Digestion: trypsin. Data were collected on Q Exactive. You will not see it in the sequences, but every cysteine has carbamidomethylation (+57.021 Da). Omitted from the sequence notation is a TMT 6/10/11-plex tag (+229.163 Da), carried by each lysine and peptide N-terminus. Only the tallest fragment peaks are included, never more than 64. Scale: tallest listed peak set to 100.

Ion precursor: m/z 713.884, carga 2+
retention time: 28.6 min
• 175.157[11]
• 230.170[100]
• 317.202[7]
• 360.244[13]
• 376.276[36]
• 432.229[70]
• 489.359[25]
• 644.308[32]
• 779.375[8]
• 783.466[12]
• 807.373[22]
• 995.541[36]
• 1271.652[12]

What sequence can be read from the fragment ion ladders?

Precursor: m/z 713.884; charge: 2+; neutral mass: 1425.753 Da.

In the y series, reading runs from the C-terminus and begins at water plus a proton (19.018):
y1 376.276: +357.258 = K(+229.16)
y2 489.359: +113.083 = L/I
y4 783.466: +294.107 = tentatively F + M(+15.99), or M + Y, order unknown
y6 995.541: +212.075 = tentatively D + P, order unknown
Subtracting the last y ion from MH+: 431.22 = tentatively D + S, after taking off the terminal +229.16, order unknown

b ions, from the N-terminus, starting at a proton (1.007):
b1 317.202: +316.195 = S with the terminal +229.16
b2 432.229: +115.027 = D
b4 644.308: +212.079 = tentatively D + P, order unknown
b5 807.373: +163.065 = Y
Subtracting water and the last b ion from MH+: 601.38 = a gap of unknown composition

Across the two ladders, b 807.373 to the complement of y 489.359: 131.04 = M

That gives SD{212.079}YMLK; these steps do not settle the rest. L is written for L/I.

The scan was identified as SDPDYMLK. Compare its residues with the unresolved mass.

Gap 212.079 -> PD (212.080)
Calculated mass 1425.758 Da; observed 1425.753 Da.

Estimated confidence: very high
Peak annotations: whole tag = 230.170 | b1 = 317.202 | y1 = 376.276 | b2 = 432.229 | y2 = 489.359 | b4 = 644.308 | a5 = 779.375 | y4 = 783.466 | b5 = 807.373 | y6 = 995.541